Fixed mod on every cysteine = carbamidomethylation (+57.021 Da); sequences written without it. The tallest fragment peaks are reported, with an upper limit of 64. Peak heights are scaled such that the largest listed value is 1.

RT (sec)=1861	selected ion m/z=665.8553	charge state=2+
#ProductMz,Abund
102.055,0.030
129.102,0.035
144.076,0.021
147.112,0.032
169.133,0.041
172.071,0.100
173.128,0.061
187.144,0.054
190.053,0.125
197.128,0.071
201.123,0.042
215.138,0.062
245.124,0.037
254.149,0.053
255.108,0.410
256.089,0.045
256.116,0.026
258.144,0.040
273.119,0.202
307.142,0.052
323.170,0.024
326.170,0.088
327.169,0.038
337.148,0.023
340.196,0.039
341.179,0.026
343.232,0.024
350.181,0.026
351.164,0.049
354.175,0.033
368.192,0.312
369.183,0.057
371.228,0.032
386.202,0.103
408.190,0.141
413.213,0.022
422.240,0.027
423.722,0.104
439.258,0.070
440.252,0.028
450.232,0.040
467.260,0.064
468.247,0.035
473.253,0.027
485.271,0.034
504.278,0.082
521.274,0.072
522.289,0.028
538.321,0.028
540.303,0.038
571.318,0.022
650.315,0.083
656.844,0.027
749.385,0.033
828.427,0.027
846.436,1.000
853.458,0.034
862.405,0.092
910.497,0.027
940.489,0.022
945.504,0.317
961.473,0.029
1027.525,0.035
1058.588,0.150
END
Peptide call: NGTIVPVEITCK, very strong
Mods: only the fixed ones; Monoisotopic mass: 1329.6962 Da; Precursor mass error: -0.1 ppm; Share of listed intensity explained: 75%; Bonds covered: 10 of 11; Protein: UMP-CMP kinase (NEZAVI_LOCUS14224, A0A9P0HRT0); Precursor neutral mass: 1329.696 Da
Peak assignments: 102.06: Imm-E; 129.10: y1-H2O; 144.08: a2; 147.11: y1; 169.13: internal-VP-CO; 172.07: b2; 187.14: internal-TI-CO; 197.13: internal-VP; 215.14: internal-TI; 245.12: a3; 255.11: b3-H2O; 256.09: b3-NH3; 273.12: b3; 307.14: y2; 326.17: internal-PVE; 368.19: b4-H2O; 386.20: b4; 408.19: y3; 423.72: y7^2; 467.26: b5-H2O; 468.25: b5-NH3; 473.25: y8^2; 485.27: b5; 521.27: y4; 540.30: internal-PVEIT; 571.32: y10-H2O^2; 650.32: y5; 656.84: p-H2O^2; 749.39: y6; 828.43: y7-H2O; 846.44: y7; 945.50: y8; 1058.59: y9
Another precursor seems to contribute: SIGIVPADNNGFK, charge 2, m/z 666.35; its peaks: 201.12: b2; 258.14: b3; 371.23: b4; 862.41: y8; 961.47: y9

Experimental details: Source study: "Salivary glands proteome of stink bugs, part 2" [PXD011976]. Source species: Nezara viridula. Digestion protease: trypsin. Instrument | Q Exactive Plus.